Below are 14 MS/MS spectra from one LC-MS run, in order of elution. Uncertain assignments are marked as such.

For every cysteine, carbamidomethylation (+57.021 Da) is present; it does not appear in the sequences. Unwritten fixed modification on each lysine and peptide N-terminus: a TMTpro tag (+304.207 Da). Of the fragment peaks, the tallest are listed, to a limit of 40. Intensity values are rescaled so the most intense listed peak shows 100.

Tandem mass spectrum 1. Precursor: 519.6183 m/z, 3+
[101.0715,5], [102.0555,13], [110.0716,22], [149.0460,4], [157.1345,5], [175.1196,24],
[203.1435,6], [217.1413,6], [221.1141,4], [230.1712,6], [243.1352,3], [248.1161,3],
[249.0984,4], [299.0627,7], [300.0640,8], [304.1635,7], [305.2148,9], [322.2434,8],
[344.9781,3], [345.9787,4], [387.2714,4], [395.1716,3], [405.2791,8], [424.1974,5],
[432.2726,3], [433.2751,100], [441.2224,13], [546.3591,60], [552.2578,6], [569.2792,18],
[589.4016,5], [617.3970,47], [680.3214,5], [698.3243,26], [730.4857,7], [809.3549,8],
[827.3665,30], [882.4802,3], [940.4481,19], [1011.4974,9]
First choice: QLALEEQHER
Match confidence: confident, 99%
Annotation: 101.0715 [immonium Q]; 102.0555 [immonium E]; 110.0716 [immonium H]; 175.1196 [y1+]; 221.1141 [y3++]; 243.1352 [internal LE]; 304.1635 [y2+]; 305.2148 [whole tag]; 395.1716 [internal EQH]; 405.2791 [a1+]; 424.1974 [y3-NH3+]; 433.2751 [b1+]; 441.2224 [y3+]; 546.3591 [b2+]; 552.2578 [y4-NH3+]; 569.2792 [y4+]; 589.4016 [a3+]; 617.3970 [b3+]; 698.3243 [y5+]; 730.4857 [b4+]; 809.3549 [y6-H2O+]; 827.3665 [y6+]; 940.4481 [y7+]; 1011.4974 [y8+]

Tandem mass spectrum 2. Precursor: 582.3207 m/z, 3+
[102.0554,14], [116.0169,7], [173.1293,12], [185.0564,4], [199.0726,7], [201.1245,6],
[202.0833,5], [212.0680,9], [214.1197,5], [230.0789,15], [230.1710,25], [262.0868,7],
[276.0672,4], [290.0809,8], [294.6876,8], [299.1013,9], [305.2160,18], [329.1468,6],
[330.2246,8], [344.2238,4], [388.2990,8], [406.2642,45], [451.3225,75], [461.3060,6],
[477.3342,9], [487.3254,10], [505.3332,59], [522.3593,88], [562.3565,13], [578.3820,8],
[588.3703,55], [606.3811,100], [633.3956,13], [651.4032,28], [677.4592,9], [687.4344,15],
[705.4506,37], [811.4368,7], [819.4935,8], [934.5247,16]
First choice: TVTVNDCEAK
Match confidence: confident, 99%
Annotation: 102.0554 [immonium E]; 173.1293 [internal VT-CO]; 201.1245 [internal VT]; 202.0833 [internal ND-CO]; 214.1197 [internal VN]; 230.0789 [internal ND]; 262.0868 [internal CE-CO]; 276.0672 [internal DC]; 290.0809 [internal CE]; 305.2160 [whole tag]; 329.1468 [internal VND]; 406.2642 [b1+]; 451.3225 [y1+]; 477.3342 [a2+]; 487.3254 [b2-H2O+]; 505.3332 [b2+]; 522.3593 [y2+]; 578.3820 [a3+]; 588.3703 [b3-H2O+]; 606.3811 [b3+]; 633.3956 [y3-H2O+]; 651.4032 [y3+]; 677.4592 [a4+]; 687.4344 [b4-H2O+]; 705.4506 [b4+]; 811.4368 [y4+]; 819.4935 [b5+]; 934.5247 [b6+]

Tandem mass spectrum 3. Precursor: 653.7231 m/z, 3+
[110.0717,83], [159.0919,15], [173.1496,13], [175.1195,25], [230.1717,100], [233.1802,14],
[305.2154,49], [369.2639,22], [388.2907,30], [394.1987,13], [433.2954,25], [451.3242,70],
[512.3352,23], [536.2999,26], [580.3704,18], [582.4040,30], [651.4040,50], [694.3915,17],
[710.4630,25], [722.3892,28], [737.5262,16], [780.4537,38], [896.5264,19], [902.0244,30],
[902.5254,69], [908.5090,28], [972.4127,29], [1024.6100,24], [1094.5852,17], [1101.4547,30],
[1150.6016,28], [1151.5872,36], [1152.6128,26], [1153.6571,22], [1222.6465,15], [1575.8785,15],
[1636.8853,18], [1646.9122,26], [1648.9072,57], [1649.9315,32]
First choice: KQWQEAEK
Match confidence: confident, 99%
Annotation: 159.0919 [immonium W]; 305.2154 [whole tag]; 369.2639 [b1++]; 433.2954 [b2++]; 451.3242 [y1+]; 580.3704 [y2+]; 651.4040 [y3+]; 737.5262 [b1+]; 780.4537 [y4+]; 908.5090 [y5+]; 1094.5852 [y6+]; 1222.6465 [y7+]

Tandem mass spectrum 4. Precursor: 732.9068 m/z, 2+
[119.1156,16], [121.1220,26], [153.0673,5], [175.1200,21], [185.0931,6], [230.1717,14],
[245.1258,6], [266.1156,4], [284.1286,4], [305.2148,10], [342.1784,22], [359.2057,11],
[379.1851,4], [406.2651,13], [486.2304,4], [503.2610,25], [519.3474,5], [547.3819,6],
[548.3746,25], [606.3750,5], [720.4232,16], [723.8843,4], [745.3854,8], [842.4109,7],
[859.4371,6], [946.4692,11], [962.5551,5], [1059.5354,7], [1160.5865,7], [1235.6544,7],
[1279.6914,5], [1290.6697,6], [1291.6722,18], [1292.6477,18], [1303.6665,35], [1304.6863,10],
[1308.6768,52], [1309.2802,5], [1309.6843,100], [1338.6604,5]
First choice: TISNLEGSPSR
Match confidence: confident, 99%
Annotation: 175.1200 [y1+]; 245.1258 [y2-NH3+]; 305.2148 [whole tag]; 342.1784 [y3-NH3+]; 359.2057 [y3+]; 406.2651 [b1+]; 486.2304 [y5-NH3+]; 503.2610 [y5+]; 519.3474 [b2+]; 606.3750 [b3+]; 720.4232 [b4+]; 745.3854 [y7+]; 842.4109 [y8-NH3+]; 859.4371 [y8+]; 946.4692 [y9+]; 962.5551 [b6+]; 1059.5354 [y10+]; 1290.6697 [b10+]

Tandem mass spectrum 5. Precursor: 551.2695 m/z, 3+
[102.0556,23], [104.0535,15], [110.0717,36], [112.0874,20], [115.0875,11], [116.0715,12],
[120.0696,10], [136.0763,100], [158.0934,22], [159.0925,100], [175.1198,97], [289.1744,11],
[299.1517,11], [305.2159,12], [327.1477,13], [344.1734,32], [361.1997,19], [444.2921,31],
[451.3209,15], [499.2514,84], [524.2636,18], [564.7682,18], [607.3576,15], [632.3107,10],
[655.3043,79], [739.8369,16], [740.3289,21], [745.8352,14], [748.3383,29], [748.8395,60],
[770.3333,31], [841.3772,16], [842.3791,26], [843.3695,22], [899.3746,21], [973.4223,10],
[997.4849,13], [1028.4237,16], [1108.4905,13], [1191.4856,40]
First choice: RYEEDMYWR
Match confidence: confident, 99%
Annotation: 102.0556 [immonium E]; 104.0535 [immonium M]; 112.0874 [immonium R-NH3]; 136.0763 [immonium Y]; 158.0934 [y1-NH3+]; 159.0925 [immonium W]; 175.1198 [y1+]; 305.2159 [whole tag]; 344.1734 [y2-NH3+]; 361.1997 [y2+]; 499.2514 [b5++]; 524.2636 [y3+]; 564.7682 [b6++]; 607.3576 [b2-NH3+]; 655.3043 [y4+]; 770.3333 [y5+]; 899.3746 [y6+]; 1028.4237 [y7+]; 1191.4856 [y8+]

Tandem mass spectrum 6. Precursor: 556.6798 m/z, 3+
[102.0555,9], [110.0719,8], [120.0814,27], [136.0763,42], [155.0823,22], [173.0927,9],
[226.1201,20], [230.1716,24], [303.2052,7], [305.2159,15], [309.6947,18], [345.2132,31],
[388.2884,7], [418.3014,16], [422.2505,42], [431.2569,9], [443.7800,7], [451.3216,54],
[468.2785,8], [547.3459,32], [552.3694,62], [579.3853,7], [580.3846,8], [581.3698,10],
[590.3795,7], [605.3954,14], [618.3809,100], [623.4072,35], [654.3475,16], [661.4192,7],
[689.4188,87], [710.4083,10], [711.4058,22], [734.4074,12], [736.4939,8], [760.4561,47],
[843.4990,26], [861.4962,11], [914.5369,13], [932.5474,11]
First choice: LEAAATALATK
Match confidence: confident, 99%
Annotation: 102.0555 [immonium E]; 155.0823 [internal AT-H2O]; 173.0927 [internal AT]; 303.2052 [y3-H2O++]; 305.2159 [whole tag]; 418.3014 [b1+]; 451.3216 [y1+]; 547.3459 [b2+]; 552.3694 [y2+]; 590.3795 [a3+]; 605.3954 [y3-H2O+]; 618.3809 [b3+]; 623.4072 [y3+]; 661.4192 [a4+]; 689.4188 [b4+]; 736.4939 [y4+]; 760.4561 [b5+]; 843.4990 [b6-H2O+]; 861.4962 [b6+]; 914.5369 [b7-H2O+]; 932.5474 [b7+]

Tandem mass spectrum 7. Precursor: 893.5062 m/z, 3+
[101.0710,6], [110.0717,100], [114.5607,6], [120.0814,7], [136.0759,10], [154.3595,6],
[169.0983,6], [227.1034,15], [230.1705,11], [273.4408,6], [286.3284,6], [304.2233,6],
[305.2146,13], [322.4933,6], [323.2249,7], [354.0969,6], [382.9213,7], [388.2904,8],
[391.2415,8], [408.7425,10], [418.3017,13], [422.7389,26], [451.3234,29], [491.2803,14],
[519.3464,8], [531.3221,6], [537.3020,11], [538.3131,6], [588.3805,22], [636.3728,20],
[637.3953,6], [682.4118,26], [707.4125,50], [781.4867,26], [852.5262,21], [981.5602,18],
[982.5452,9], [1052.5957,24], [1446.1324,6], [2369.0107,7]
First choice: LTYVAEAPELTQGLSNVHK
Match confidence: confident, 99%
Annotation: 101.0710 [immonium Q]; 110.0717 [immonium H]; 136.0759 [immonium Y]; 169.0983 [internal AP]; 227.1034 [internal PE]; 305.2146 [whole tag]; 418.3017 [b1+]; 451.3234 [y1+]; 519.3464 [b2+]; 588.3805 [y2+]; 682.4118 [b3+]; 781.4867 [b4+]; 852.5262 [b5+]; 981.5602 [b6+]; 1052.5957 [b7+]

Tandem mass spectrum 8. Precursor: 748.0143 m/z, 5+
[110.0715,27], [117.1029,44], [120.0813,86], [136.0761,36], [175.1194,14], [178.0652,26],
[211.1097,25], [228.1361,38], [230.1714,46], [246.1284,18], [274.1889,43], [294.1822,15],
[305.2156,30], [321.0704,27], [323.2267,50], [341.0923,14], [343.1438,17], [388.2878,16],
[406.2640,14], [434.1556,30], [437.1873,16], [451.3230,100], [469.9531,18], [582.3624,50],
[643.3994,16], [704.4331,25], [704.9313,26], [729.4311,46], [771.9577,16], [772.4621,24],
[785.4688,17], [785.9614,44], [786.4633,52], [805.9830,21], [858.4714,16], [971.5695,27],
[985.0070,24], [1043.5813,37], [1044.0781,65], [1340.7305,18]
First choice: VQCCLYFIAPSGHGLKPLDIEFMK
Match confidence: possible, 60%
Annotation: 110.0715 [immonium H]; 120.0813 [immonium F]; 136.0761 [immonium Y]; 305.2156 [whole tag]; 434.1556 [internal CCL]; 437.1873 [internal CLY]; 451.3230 [y1+]; 582.3624 [y2+]; 729.4311 [y3+]; 858.4714 [y4+]; 971.5695 [y5+]

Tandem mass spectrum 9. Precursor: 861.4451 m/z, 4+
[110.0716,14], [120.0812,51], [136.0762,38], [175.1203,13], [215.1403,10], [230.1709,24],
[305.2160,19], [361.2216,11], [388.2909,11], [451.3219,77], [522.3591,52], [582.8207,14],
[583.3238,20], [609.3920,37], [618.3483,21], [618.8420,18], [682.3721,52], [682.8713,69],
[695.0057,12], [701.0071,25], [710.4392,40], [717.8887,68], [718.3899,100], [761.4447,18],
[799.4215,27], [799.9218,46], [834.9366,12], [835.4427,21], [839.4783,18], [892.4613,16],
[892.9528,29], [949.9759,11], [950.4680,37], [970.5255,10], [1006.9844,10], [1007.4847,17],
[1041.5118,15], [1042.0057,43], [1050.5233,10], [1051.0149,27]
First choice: RAVEFQEAQAYADDNSLLFMETSAK
Match confidence: confident, 99%
Annotation: 120.0812 [immonium F]; 136.0762 [immonium Y]; 305.2160 [whole tag]; 451.3219 [y1+]; 522.3591 [y2+]; 582.8207 [b7++]; 609.3920 [y3+]; 618.3483 [b8++]; 682.3721 [b9++]; 682.8713 [b9++ isotope]; 710.4392 [y4+]; 717.8887 [b10++]; 718.3899 [b10++ isotope]; 799.4215 [b11++]; 799.9218 [b11++ isotope]; 834.9366 [b12++]; 835.4427 [b12++ isotope]; 839.4783 [y5+]; 892.4613 [b13++]; 949.9759 [b14++]; 970.5255 [y6+]; 1006.9844 [b15++]; 1007.4847 [b15++ isotope]; 1041.5118 [b16-H2O++]

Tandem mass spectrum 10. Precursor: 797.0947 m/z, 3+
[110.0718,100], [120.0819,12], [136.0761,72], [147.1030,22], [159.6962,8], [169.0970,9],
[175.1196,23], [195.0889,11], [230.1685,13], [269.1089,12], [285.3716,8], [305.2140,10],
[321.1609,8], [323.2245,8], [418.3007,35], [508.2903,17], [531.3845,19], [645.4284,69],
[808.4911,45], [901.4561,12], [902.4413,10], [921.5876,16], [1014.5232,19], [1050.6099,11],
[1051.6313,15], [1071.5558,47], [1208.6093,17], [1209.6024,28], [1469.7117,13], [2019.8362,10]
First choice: LINYIEMHGLYTEGIYR
Match confidence: confident, 99%
Annotation: 110.0718 [immonium H]; 136.0761 [immonium Y]; 175.1196 [y1+]; 195.0889 [internal HG]; 269.1089 [internal MH]; 305.2140 [whole tag]; 321.1609 [y2-NH3+]; 418.3007 [b1+]; 508.2903 [y4+]; 531.3845 [b2+]; 645.4284 [b3+]; 808.4911 [b4+]; 1014.5232 [y8+]; 1071.5558 [y9+]; 1208.6093 [y10+]

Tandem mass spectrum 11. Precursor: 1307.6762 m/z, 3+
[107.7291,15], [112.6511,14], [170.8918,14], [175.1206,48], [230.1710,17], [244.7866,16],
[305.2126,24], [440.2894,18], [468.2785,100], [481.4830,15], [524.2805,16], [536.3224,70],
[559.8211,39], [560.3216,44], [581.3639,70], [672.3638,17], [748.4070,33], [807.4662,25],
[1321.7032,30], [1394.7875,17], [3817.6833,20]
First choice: YLPEIMNDGLTNQINNPEVEVDITRPDTFIR
Match confidence: possible, 60%
Annotation: 175.1206 [y1+]; 440.2894 [a1+]; 468.2785 [b1+]; 536.3224 [y4+]; 559.8211 [y9++]; 560.3216 [y9++ isotope]; 581.3639 [b2+]; 748.4070 [y6+]; 807.4662 [b4+]

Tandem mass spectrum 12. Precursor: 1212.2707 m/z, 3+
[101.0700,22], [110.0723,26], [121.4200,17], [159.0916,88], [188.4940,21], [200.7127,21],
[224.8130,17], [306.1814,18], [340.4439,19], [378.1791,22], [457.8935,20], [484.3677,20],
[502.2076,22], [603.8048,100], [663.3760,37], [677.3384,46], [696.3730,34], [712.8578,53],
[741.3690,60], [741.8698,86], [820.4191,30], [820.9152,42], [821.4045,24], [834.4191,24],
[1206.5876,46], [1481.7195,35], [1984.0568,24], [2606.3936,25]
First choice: RSDAEEVDFAGWLCSTIGLNQPSTPTHAASI
Match confidence: possible, 60%
Annotation: 110.0723 [immonium H]; 159.0916 [immonium W]; 603.8048 [b8++]; 663.3760 [b3+]; 677.3384 [b9++]; 696.3730 [y7+]; 712.8578 [b10++]; 741.3690 [b11++]; 741.8698 [b11++ isotope]; 1481.7195 [b11+]

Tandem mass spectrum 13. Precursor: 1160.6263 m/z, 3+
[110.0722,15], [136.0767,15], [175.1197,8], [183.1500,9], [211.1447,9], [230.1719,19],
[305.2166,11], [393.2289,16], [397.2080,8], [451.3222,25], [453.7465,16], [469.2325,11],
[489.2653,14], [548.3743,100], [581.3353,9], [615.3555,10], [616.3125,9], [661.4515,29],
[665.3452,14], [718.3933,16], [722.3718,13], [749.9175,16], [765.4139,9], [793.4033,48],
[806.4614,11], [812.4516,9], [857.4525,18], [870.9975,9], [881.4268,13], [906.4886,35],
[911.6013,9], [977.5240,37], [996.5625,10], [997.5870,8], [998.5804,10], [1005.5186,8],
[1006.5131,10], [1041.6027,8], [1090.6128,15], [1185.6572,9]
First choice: SGTDGAIALTGVDEAYPLEEFQHLLPK
Match confidence: probable, 90%
Annotation: 110.0722 [immonium H]; 136.0767 [immonium Y]; 183.1500 [internal PL-CO]; 211.1447 [internal PL]; 305.2166 [whole tag]; 451.3222 [y1+]; 469.2325 [internal PLEE]; 548.3743 [y2+]; 661.4515 [y3+]; 665.3452 [b4+]; 722.3718 [b5+]; 765.4139 [a6+]; 793.4033 [b6+]; 906.4886 [b7+]; 911.6013 [y5+]; 977.5240 [b8+]; 1090.6128 [b9+]

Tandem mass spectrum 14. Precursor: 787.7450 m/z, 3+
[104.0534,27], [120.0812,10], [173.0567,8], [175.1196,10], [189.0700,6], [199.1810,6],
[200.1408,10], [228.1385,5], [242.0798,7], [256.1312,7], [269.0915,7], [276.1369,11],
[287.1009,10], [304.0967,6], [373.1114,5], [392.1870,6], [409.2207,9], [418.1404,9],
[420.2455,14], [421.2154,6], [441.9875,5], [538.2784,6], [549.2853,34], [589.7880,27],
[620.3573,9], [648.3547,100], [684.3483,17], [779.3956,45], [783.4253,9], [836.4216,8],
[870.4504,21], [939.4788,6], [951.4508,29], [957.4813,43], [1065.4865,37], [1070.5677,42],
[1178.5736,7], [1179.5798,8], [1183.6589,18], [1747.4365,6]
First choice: DEVMGDNLLLSSVFQFSR
Match confidence: confident, 99%
Annotation: 104.0534 [immonium M]; 120.0812 [immonium F]; 173.0567 [internal GD]; 175.1196 [y1+]; 189.0700 [internal MG]; 276.1369 [internal FQ]; 287.1009 [internal GDN]; 304.0967 [internal MGD]; 409.2207 [y3+]; 418.1404 [internal MGDN]; 420.2455 [b1+]; 549.2853 [b2+]; 620.3573 [a3+]; 648.3547 [b3+]; 684.3483 [y5+]; 779.3956 [b4+]; 783.4253 [y6+]; 836.4216 [b5+]; 870.4504 [y7+]; 939.4788 [y8-H2O+]; 951.4508 [b6+]; 957.4813 [y8+]; 1065.4865 [b7+]; 1070.5677 [y9+]; 1178.5736 [b8+]; 1179.5798 [b8+ isotope]; 1183.6589 [y10+]

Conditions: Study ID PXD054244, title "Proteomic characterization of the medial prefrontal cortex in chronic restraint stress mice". In terms of species, the sample is from Mus musculus. Experimental condition: material: medial prefrontal cortex. Digestion: trypsin. Data acquired on Orbitrap Fusion Lumos.